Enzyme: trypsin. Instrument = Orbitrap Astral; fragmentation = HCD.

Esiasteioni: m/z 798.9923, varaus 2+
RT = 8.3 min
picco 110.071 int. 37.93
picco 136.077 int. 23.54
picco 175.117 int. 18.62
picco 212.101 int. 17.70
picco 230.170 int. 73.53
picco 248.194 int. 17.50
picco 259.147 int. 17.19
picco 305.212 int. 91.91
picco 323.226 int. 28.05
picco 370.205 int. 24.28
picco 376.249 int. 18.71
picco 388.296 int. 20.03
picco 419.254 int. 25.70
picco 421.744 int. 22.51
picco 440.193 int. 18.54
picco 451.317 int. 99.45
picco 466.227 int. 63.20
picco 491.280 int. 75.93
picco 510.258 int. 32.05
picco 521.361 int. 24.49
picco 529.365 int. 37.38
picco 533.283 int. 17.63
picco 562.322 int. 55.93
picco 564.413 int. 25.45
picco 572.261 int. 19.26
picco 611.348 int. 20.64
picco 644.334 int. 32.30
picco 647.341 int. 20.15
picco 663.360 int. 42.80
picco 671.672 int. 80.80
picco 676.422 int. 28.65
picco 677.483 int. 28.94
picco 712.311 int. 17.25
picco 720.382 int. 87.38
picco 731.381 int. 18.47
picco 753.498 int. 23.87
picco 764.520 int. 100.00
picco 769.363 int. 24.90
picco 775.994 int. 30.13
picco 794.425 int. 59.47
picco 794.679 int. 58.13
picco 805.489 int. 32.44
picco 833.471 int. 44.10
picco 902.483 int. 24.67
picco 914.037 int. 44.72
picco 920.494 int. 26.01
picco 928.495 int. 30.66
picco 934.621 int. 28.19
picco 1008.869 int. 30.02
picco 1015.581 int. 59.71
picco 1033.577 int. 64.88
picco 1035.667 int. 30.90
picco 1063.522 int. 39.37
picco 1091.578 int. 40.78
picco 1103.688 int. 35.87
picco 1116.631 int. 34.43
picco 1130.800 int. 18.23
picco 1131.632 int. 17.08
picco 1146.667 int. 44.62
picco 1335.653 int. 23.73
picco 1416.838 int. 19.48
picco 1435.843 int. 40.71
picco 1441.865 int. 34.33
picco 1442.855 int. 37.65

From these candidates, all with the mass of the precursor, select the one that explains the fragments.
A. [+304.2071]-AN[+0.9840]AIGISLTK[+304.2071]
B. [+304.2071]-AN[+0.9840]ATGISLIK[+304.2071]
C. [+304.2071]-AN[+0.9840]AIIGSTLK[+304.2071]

Answer: B
Matched b and y fragment ions: 6 for A, 14 for B and 8 for C.

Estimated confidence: almost certain
Ion assignments: 305.212 (whole tag), 376.249 (b1), 451.317 (y1), 491.280 (b2), 562.322 (b3), 663.360 (b4), 677.483 (y3), 720.382 (b5), 764.520 (y4), 833.471 (b6), 902.483 (b7-H2O), 920.494 (b7), 934.621 (y6), 1015.581 (b8-H2O), 1033.577 (b8), 1035.667 (y7), 1146.667 (b9)